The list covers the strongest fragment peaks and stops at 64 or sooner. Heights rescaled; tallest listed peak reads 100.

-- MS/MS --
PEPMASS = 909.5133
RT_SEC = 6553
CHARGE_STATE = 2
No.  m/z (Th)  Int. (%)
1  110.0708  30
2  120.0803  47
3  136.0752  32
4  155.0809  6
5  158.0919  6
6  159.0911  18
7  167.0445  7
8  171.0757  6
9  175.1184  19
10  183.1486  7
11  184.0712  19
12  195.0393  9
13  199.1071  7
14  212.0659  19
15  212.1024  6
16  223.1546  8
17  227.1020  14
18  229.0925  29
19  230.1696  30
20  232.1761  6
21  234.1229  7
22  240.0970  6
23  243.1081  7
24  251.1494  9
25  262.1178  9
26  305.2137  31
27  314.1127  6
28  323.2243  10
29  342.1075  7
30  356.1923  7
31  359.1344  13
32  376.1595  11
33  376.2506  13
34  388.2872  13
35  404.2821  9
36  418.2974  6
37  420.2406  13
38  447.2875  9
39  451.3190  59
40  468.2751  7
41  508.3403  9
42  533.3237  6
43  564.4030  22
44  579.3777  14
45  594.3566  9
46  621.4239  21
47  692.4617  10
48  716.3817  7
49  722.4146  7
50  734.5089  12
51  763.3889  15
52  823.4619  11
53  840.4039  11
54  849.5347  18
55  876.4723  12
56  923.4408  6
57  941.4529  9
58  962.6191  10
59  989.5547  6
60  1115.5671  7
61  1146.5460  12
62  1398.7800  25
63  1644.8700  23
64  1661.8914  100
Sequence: (tmtpro)-DNTQLLINQLWR
Match confidence: good
PTMs: a TMTpro tag on the N-terminus | Calculated monoisotopic mass: 1817.0120 Da | Mass error: +0.0 ppm | Intensity explained: 16% | From protein: Ribosome biogenesis regulatory protein homolog (Rrs1, Q9CYH6) | Location: 67-78 | Order taken from the database: N2-Q4, N8-W11
Annotated peaks:
ion	m/z
y1-NH3	158.09
W immonium	159.09
y1	175.12
intact tag	305.21
b1	420.24
y5	716.38
b4	763.39
b5	876.47
b6	989.55
y11	1398.78

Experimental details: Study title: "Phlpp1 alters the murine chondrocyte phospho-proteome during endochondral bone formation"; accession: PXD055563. The sample analysed here came from Mus musculus. Sample conditions: material: chondrocytes; extract: total protein (unenriched); fraction: 01. Peptides were generated by digestion with trypsin. Acquisition was done on Orbitrap Fusion Lumos.